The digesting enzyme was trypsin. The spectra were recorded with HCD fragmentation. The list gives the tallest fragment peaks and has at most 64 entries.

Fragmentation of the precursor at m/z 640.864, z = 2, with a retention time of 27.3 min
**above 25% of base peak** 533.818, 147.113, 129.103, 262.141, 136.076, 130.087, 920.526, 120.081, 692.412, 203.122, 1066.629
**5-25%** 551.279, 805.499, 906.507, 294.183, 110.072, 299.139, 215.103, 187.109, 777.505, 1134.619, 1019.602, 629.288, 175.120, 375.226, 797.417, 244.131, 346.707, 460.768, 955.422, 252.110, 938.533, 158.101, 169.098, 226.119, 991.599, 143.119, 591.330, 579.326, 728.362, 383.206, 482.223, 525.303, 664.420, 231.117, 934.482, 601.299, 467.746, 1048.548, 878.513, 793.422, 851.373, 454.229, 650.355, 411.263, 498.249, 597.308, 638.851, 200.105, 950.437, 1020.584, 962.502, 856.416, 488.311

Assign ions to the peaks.
147.113 = y1, 262.141 = y2, 375.226 = y3, 488.311 = y4, 1066.629 = y9, 533.818 = y9^2, 591.330 = y10^2, 215.103 = b2, 793.422 = b7, 906.507 = b8, 1019.602 = b9, 1134.619 = b10, 129.103 = y1-H2O, 130.087 = y1-NH3, 244.131 = y2-H2O, 525.303 = y9-NH3^2, 187.109 = a2, 878.513 = a8, 991.599 = a9, 383.206 = int PER, 579.326 = int PERPV, 692.412 = int PERPVL

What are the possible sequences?
VDPERPVLIDK
Match confidence: firm